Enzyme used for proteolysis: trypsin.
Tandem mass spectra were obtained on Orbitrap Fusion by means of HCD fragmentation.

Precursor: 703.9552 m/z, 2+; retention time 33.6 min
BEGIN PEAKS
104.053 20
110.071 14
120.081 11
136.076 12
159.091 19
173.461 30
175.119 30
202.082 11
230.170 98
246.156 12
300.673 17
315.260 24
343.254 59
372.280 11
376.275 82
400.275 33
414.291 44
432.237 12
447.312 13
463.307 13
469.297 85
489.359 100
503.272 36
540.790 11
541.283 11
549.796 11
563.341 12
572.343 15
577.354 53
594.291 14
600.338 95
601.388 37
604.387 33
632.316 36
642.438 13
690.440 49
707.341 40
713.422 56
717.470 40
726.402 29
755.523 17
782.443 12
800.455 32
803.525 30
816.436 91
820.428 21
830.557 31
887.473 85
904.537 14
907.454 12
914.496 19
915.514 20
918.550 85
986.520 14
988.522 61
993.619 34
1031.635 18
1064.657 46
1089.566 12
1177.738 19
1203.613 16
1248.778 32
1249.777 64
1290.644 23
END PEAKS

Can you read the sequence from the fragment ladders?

Neutral precursor mass: 1405.896 Da, from m/z 703.9552 at charge 2+.

For the y series, read from the C-terminus and start from water plus a proton (19.018):
y1 376.275: +357.257 = K(+229.16)
y2 489.359: +113.084 = L/I
y3 604.387: +115.028 = D
y4 717.470: +113.083 = L/I
y5 830.557: +113.087 = L/I
y6 993.619: +163.062 = Y
y7 1064.657: +71.038 = A
From the last y ion up to MH+: 342.25 = L/I with the terminal +229.16

Start at 1.007 (a proton) and follow the b series from the N-terminus:
b1 343.254: +342.247 = L/I with the terminal +229.16
b2 414.291: +71.037 = A
b3 577.354: +163.063 = Y
b4 690.440: +113.086 = L/I
b5 803.525: +113.085 = L/I
b6 918.550: +115.025 = D
b7 1031.635: +113.085 = L/I
Last b -> MH+ - H2O (whole peptide): 357.26 = K(+229.16)

(+229.16)-LAYLIDIK(+229.16) matches; calculated mass 1405.895 Da. The mass differences alone cannot distinguish L from I.

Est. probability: 99%
Peak labels: [(136.076, "immonium Y"), (230.170, "cleaved tag"), (315.260, "a_1+"), (343.254, "b_1+"), (376.275, "y_1+"), (414.291, "b_2+"), (489.359, "y_2+"), (577.354, "b_3+"), (604.387, "y_3+"), (690.440, "b_4+"), (717.470, "y_4+"), (803.525, "b_5+"), (830.557, "y_5+"), (918.550, "b_6+"), (993.619, "y_6+"), (1031.635, "b_7+"), (1064.657, "y_7+")]
Looks chimeric with: (+229.16)-AVC(+57.02)M(+15.99)LSNTTAIAEAWAR, 3+, precursor 704.03. Ions: y_1+ 175.119, y_2+ 246.156, b_2+ 400.275, y_3+ 432.237, y_4+ 503.272, y_5+ 632.316, b_4+ 707.341, y_7+ 816.436, b_5+ 820.428, y_8+ 887.473, b_6+ 907.454, y_9+ 988.522, y_10+ 1089.566, y_11+ 1203.613, y_12+ 1290.644